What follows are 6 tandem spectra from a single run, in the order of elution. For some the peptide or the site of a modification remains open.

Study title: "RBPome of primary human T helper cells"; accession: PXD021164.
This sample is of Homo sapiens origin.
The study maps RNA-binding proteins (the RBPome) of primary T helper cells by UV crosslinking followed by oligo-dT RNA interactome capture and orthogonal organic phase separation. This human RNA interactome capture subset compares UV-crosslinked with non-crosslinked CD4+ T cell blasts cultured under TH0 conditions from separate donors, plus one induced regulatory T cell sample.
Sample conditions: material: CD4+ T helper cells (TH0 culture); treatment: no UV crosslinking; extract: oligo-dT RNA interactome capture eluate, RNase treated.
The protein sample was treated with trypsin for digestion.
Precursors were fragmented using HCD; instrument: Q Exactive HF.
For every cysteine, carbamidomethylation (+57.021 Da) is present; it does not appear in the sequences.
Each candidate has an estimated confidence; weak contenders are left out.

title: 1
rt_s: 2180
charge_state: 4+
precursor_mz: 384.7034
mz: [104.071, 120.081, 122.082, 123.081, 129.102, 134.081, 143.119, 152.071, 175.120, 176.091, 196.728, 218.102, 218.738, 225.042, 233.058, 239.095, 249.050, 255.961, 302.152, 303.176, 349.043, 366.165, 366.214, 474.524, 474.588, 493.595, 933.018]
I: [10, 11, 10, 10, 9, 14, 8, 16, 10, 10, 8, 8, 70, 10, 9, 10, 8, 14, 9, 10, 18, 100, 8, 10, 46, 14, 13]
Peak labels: none
Candidates: none found

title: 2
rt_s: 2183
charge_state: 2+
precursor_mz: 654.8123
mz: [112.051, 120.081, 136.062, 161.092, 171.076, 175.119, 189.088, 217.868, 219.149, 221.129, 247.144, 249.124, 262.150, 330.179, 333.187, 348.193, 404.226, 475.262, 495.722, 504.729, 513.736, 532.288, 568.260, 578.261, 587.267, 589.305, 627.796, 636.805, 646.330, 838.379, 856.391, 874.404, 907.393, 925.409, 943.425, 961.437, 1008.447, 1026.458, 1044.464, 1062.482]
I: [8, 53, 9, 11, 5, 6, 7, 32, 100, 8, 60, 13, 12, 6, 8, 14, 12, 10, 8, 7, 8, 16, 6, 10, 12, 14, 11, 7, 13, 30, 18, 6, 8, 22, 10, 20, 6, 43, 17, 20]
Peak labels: none
Candidates: no confident match

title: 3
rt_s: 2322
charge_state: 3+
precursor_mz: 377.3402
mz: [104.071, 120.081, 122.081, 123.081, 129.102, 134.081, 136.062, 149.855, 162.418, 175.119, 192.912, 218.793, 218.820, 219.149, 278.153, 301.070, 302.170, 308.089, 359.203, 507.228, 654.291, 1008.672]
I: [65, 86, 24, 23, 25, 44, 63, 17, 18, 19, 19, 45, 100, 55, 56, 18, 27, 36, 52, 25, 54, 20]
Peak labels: none
Candidates: unidentified

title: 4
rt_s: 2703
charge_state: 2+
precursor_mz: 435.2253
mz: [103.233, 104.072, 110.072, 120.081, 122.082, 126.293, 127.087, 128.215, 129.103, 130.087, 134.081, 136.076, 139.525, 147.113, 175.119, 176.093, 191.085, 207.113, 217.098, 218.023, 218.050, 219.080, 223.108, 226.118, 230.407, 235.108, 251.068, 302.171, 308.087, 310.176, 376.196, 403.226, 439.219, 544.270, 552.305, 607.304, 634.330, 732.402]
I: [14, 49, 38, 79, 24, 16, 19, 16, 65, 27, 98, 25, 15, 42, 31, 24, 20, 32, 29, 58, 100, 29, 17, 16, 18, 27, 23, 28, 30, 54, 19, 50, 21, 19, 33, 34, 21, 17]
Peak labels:
- 147.113: y1
- 310.176: y2
- 439.219: y3
- 552.305: y4
- 219.080: b2
- 129.103: y1-H2O
- 130.087: y1-NH3
- 191.085: a2
- 403.226: prec-CH4SO 2+
- 136.076: immonium Y
Candidates:
1. M[+15.9949]AVIEYK (0.90)
Chemical formula: C39H64N8O12S
Matched intensity: 29%
From protein: Large ribosomal subunit protein bL17m (MRPL17, Q9NRX2)

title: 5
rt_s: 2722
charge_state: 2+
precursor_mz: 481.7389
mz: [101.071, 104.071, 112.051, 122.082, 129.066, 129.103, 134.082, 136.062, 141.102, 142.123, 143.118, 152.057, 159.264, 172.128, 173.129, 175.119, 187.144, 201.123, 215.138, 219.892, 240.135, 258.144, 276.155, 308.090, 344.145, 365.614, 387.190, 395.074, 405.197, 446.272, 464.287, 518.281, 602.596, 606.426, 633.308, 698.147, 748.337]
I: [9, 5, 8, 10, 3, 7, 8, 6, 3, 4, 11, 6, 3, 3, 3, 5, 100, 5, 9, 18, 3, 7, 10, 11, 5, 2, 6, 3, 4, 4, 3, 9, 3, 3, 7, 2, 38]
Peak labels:
- 276.155: y2
- 405.197: y3
- 518.281: y4
- 633.308: y5
- 748.337: y6
- 215.138: b2
- 129.103: y1-H2O
- 258.144: y2-H2O
- 387.190: y3-H2O
- 187.144: a2
- 344.145: int(IDD)
Candidates:
1. TIDDLEEK (0.90)
Chemical formula: C40H67N9O18
Matched intensity: 58%
From protein: Tropomyosin alpha-4 chain (TPM4, P67936)

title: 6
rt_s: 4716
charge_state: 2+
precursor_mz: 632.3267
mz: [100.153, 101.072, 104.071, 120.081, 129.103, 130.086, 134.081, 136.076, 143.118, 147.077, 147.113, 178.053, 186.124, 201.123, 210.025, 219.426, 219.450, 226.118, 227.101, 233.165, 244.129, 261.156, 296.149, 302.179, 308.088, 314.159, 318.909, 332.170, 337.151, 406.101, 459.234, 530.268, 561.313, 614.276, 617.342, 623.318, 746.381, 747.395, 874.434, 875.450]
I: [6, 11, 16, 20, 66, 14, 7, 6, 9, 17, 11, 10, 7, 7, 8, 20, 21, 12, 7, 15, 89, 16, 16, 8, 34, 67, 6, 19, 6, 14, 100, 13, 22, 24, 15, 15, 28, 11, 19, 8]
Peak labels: none
Candidates: unknown